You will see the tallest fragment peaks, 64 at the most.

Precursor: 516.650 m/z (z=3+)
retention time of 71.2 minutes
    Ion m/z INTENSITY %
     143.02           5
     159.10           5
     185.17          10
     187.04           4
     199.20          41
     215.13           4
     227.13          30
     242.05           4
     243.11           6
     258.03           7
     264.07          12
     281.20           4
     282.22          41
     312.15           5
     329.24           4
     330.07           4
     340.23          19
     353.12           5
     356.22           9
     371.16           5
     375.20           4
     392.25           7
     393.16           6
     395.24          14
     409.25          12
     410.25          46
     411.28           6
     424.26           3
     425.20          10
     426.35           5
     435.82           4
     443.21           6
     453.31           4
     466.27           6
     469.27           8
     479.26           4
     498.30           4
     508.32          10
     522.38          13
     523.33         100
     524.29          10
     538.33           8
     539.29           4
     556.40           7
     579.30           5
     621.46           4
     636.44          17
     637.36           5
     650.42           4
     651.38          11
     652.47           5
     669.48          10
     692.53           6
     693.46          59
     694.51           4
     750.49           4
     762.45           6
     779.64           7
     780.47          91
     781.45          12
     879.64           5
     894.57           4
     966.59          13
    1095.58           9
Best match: LLLLESVSGLLQPR[Label:13C(6)15N(4)]
P(correct): 99%
Other candidates: n/a
Mods: a heavy SILAC label on R14 | Molecular formula: C64[13C]6H124N14[15N]4O20 | Matched intensity: 71% | Residues the ladder does not order: none
Peaks accounted for:
185.17	y1
199.20	a2
227.13	b2
282.22	y2
340.23	b3
392.25	y3-H2O
410.25	y3
411.28	y3 13C
453.31	b4
523.33	y4
524.29	y4 13C
636.44	y5
637.36	y5 13C
651.38	b6-H2O
652.47	b6-H2O 13C
669.48	b6
693.46	y6
694.51	y6 13C
750.49	b7-H2O
762.45	y7-H2O
780.47	y7
781.45	y7 13C
879.64	y8
894.57	b9-H2O
966.59	y9
1095.58	y10

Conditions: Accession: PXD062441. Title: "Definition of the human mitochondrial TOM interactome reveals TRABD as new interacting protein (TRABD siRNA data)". The specimen is from Homo sapiens. Experimental condition: strain: HEK293 Flp-In T-REx; material: whole cell lysate; medium: SILAC DMEM high glucose with 10% dialyzed FBS; time: 72 h after siRNA transfection; silac mix: TRABD siRNA versus non-targeting siRNA. Proteins were proteolysed with trypsin. Instrument = Orbitrap Ascend; fragmentation = HCD. Fragments were measured at unit resolution, so match them within 0.5 m/z.